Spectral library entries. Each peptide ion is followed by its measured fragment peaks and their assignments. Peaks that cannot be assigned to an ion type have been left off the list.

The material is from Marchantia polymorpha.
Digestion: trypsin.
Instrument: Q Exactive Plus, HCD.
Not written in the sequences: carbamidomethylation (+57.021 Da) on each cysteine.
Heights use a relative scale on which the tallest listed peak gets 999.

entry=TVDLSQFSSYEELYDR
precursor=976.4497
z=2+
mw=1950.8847
#peak_mz, RelativeIntensity, Ion
101.071, 131, imm. Q
120.081, 150, imm. F
136.075, 108, imm. Y
173.128, 550, a2
175.119, 405, y1
201.123, 509, b2
216.097, 96, int. SQ
229.117, 197, int. DL
290.145, 118, y2
298.138, 166, b3-H2O
316.149, 999, b3
401.238, 137, a4
429.232, 118, b4
453.206, 154, y3
498.249, 71, b5-H2O
516.262, 85, b5
566.287, 137, y4
626.307, 82, b6-H2O
695.333, 163, y5
773.375, 65, b7-H2O
824.374, 184, y6
967.440, 64, precursor-H2O++
987.445, 255, y7
1074.472, 382, y8
1161.498, 956, y9
1290.574, 67, y10-H2O
1308.567, 911, y10
1419.606, 107, y11-NH3
1436.627, 398, y11
1523.668, 538, y12
1751.749, 226, y14
Match confidence: confident

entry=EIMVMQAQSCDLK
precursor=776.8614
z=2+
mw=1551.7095
#peak_mz, RelativeIntensity, Ion
101.071, 72, imm. Q
102.055, 67, a1
104.053, 421, imm. M
129.102, 102, y1-H2O
130.086, 66, y1-NH3
147.112, 140, y1
200.102, 41, int. QA
203.121, 253, int. MV-CO
215.139, 735, a2
225.122, 82, b2-H2O
231.115, 184, int. MV
243.133, 885, b2
260.106, 101, int. MQ
260.197, 116, y2
346.180, 68, a3
356.163, 406, b3-H2O
359.174, 58, int. VMQ
363.096, 45, int. SCD
374.173, 563, b3
375.222, 79, y3
445.246, 70, a4
455.232, 178, b4-H2O
459.202, 36, int. MQAQ
473.242, 198, b4
532.233, 56, y9-NH3++
535.252, 147, y4
540.742, 62, y9++
622.285, 270, y5
733.321, 83, y6-NH3
750.344, 222, y6
821.385, 558, y7
932.418, 216, y8-NH3
949.437, 367, y8
1063.450, 41, y9-NH3
1080.478, 999, y9
1179.544, 373, y10
1310.584, 255, y11
Match confidence: confident

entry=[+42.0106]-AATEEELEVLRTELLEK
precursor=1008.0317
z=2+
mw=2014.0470
#peak_mz, RelativeIntensity, Ion
129.102, 486, y1-H2O
130.086, 390, y1-NH3
147.112, 999, y1
185.092, 259, b2
258.144, 598, a3
268.128, 569, b3-H2O
276.154, 751, y2
286.137, 267, b3
360.142, 145, int. TEE
388.135, 150, int. EEE
389.239, 453, y3
397.171, 660, b4-H2O
415.182, 427, b4
489.185, 124, int. TEEE
502.323, 367, y4
544.226, 477, b5
642.330, 152, b11++
673.271, 478, b6
732.415, 210, y6
786.350, 296, b7
800.943, 199, y13++
888.515, 341, y7
915.387, 251, b8
915.992, 296, y15++
951.502, 341, y16++
999.019, 448, precursor-H2O++
1001.602, 292, y8
1014.476, 158, b9
1100.655, 243, y9
1211.676, 161, y10-H2O
1229.702, 446, y10
1342.777, 437, y11
1471.829, 220, y12
1513.718, 405, b13
1600.871, 278, y13
1626.801, 449, b14
1739.912, 273, b15
Match confidence: confident

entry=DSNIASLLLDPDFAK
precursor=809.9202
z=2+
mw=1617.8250
#peak_mz, RelativeIntensity, Ion
129.102, 42, y1-H2O
147.112, 54, y1
159.076, 44, int. AS
200.138, 84, y2-H2O
202.081, 56, int. SN
203.065, 62, b2
213.086, 31, int. DP
218.149, 66, y2
228.133, 41, int. NI
254.149, 28, int. IAS-H2O
272.159, 36, int. IAS
289.113, 79, a3
299.097, 123, b3-H2O
299.170, 29, int. NIA
315.166, 34, int. SNI
317.108, 503, b3
360.154, 65, int. PDF
365.217, 113, y3
386.204, 28, int. SNIA
402.197, 170, a4
430.191, 209, b4
473.234, 33, a5
475.180, 31, int. DPDF
480.242, 30, y4
484.201, 51, b5-NH3
501.228, 85, b5
559.284, 36, y5-H2O
570.248, 46, b6-H2O
571.232, 35, b6-NH3
577.296, 999, y5
588.262, 62, b6
683.332, 81, b7-H2O
684.323, 44, b7-NH3
692.321, 259, y6
701.345, 65, b7
796.417, 39, b8-H2O
805.405, 321, y7
814.426, 47, b8
918.489, 365, y8
1013.555, 42, y9-H2O
1031.571, 135, y9
1118.605, 387, y10
1171.632, 35, y11-H2O
1189.642, 500, y11
1302.729, 34, y12
Match confidence: confident

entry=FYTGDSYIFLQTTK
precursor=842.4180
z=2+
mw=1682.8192
#peak_mz, RelativeIntensity, Ion
101.071, 22, imm. Q
120.081, 529, imm. F
129.102, 54, y1-H2O
130.086, 24, y1-NH3
136.075, 585, imm. Y
147.112, 62, y1
159.076, 40, int. TG
237.123, 38, int. YT-CO
248.160, 73, y2
256.092, 19, int. TGD-H2O
261.159, 25, int. IF
265.117, 63, int. YT
274.102, 64, int. TGD
283.143, 999, a2
311.138, 360, b2
349.207, 151, y3
361.135, 29, int. TGDS
364.186, 24, int. SYI
389.217, 22, int. FLQ
412.185, 74, b3
437.164, 38, int. YTGD
459.255, 38, y4-H2O
460.239, 54, y4-NH3
477.266, 165, y4
566.219, 33, b5-H2O
584.234, 24, b5
590.349, 169, y5
653.258, 33, b6-H2O
678.343, 33, y12-H2O++
737.417, 350, y6
759.872, 31, y13-H2O++
760.378, 32, y13-H2O++ M+1
816.317, 21, b7-H2O
833.406, 46, precursor-H2O++
833.912, 56, precursor-H2O++ M+1
850.501, 221, y7
929.395, 25, b8-H2O
1013.564, 125, y8
1100.595, 174, y9
1215.623, 82, y10
1254.625, 21, y11-H2O
1272.643, 227, y11
1355.692, 31, y12-H2O
1356.676, 26, y12-NH3
1373.692, 405, y12
Match confidence: confident

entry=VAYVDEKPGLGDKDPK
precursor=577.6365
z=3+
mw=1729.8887
#peak_mz, RelativeIntensity, Ion
129.102, 325, y1-H2O
130.086, 67, y1-NH3
136.075, 536, imm. Y
143.118, 293, a2
147.112, 150, y1
171.112, 226, b2
207.112, 48, int. AY-CO
226.155, 118, y2-H2O
235.106, 47, int. AY
235.143, 152, y4-H2O++
244.128, 29, int. DK
244.165, 999, y2
245.076, 25, int. DE
263.137, 56, int. YV
334.176, 119, b3
373.170, 27, int. DEK
378.165, 48, int. YVD
449.201, 30, int. AYVD
487.285, 28, y4
507.208, 29, int. YVDE
592.320, 38, y11++
649.831, 93, y12++
699.366, 97, y13++
744.379, 70, b14++
780.895, 132, y14++
811.425, 44, y8-H2O
816.420, 70, y15++
926.490, 187, y9
Match confidence: confident